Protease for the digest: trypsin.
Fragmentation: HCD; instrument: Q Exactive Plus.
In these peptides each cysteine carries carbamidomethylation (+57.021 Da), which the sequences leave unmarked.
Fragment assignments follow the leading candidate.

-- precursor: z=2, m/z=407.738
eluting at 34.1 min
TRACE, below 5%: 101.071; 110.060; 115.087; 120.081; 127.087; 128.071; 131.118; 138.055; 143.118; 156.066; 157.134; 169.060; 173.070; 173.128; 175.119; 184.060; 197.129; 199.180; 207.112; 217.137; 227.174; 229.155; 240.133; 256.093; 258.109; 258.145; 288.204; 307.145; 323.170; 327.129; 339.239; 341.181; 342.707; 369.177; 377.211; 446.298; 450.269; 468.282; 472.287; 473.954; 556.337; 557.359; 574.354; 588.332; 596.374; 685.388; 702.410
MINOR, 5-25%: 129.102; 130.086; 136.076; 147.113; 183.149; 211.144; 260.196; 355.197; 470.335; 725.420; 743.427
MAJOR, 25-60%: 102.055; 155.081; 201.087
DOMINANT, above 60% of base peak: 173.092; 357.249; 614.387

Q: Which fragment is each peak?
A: 147.113 is y1 +K | 260.196 is y2 +L | 357.249 is y3 +P | 470.335 is y4 +L | 557.359 is y5 +S | 614.387 is y6 +G | 743.427 is y7 +E | 201.087 is b2 +AE | 258.109 is b3 +G | 129.102 is y1-H2O | 130.086 is y1-NH3 | 339.239 is y3-H2O | 596.374 is y6-H2O | 725.420 is y7-H2O | 327.129 is b4-H2O | 173.092 is a2 | 183.149 is internal LP-CO | 211.144 is internal LP | 240.133 is internal GSL-H2O | 258.145 is internal GSL | 355.197 is internal GSLP | 102.055 is imm E

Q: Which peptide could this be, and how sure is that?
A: AEGSLPLK, confident, 99%

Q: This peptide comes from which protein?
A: 6-phosphogluconate dehydrogenase, decarboxylating (Mp_5g10660, A0AAF6BH09), residues 51 to 58.

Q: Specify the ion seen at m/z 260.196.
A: Peak m/z 260.196 -> y2: the last 2 residues (LK), charge 1+.

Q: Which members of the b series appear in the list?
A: b2 and b3.

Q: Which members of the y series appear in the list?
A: y1, y2, y3, y4, y5, y6 and y7.